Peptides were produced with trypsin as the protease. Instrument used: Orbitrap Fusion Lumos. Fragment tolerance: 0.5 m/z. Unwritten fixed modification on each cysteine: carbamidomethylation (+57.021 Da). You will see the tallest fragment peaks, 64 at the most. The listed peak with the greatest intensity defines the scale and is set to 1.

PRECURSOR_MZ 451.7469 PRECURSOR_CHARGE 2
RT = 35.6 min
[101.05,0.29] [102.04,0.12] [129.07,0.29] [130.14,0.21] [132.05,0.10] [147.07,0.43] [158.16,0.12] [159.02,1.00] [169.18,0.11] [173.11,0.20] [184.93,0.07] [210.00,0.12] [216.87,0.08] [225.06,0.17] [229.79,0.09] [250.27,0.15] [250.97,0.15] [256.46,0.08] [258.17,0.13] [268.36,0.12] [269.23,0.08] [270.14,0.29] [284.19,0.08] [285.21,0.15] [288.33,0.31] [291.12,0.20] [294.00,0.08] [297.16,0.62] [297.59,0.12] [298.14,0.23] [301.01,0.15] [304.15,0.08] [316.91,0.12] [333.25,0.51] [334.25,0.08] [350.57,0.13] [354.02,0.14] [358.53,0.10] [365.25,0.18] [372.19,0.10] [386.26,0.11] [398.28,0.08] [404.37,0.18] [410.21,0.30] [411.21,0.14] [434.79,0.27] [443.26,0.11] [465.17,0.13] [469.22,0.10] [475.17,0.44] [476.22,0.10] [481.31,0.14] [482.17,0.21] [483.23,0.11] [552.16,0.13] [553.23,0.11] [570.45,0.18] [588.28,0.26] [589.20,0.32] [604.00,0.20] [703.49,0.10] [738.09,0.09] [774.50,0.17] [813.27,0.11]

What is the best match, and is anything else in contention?
QWIAAWK
Probability: 99%

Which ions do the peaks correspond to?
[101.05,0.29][a1] [102.04,0.12][unknown] [129.07,0.29][y1-18] [130.14,0.21][unknown] [132.05,0.10][unknown] [147.07,0.43][y1] [158.16,0.12][unknown] [159.02,1.00][imm. W] [169.18,0.11][unknown] [173.11,0.20][unknown] [184.93,0.07][unknown] [210.00,0.12][unknown] [216.87,0.08][unknown] [225.06,0.17][unknown] [229.79,0.09][unknown] [250.27,0.15][unknown] [250.97,0.15][unknown] [256.46,0.08][unknown] [258.17,0.13][unknown] [268.36,0.12][unknown] [269.23,0.08][unknown] [270.14,0.29][unknown] [284.19,0.08][unknown] [285.21,0.15][unknown] [288.33,0.31][unknown] [291.12,0.20][unknown] [294.00,0.08][unknown] [297.16,0.62][b2-18] [297.59,0.12][unknown] [298.14,0.23][unknown] [301.01,0.15][unknown] [304.15,0.08][unknown] [316.91,0.12][unknown] [333.25,0.51][y2] [334.25,0.08][unknown] [350.57,0.13][unknown] [354.02,0.14][unknown] [358.53,0.10][unknown] [365.25,0.18][unknown] [372.19,0.10][unknown] [386.26,0.11][y3-18] [398.28,0.08][unknown] [404.37,0.18][y3] [410.21,0.30][b3-18] [411.21,0.14][unknown] [434.79,0.27][unknown] [443.26,0.11][unknown] [465.17,0.13][unknown] [469.22,0.10][unknown] [475.17,0.44][y4] [476.22,0.10][y4 isotope] [481.31,0.14][b4-18] [482.17,0.21][unknown] [483.23,0.11][unknown] [552.16,0.13][unknown] [553.23,0.11][unknown] [570.45,0.18][b5] [588.28,0.26][y5] [589.20,0.32][unknown] [604.00,0.20][unknown] [703.49,0.10][unknown] [738.09,0.09][unknown] [774.50,0.17][y6] [813.27,0.11][unknown]

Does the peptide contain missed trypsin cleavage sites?
No missed cleavages.

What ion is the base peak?
Assignment for m/z 159.02: imm. W, i.e. the immonium ion of tryptophan.

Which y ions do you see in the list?
y1, y2, y3, y4, y5 and y6.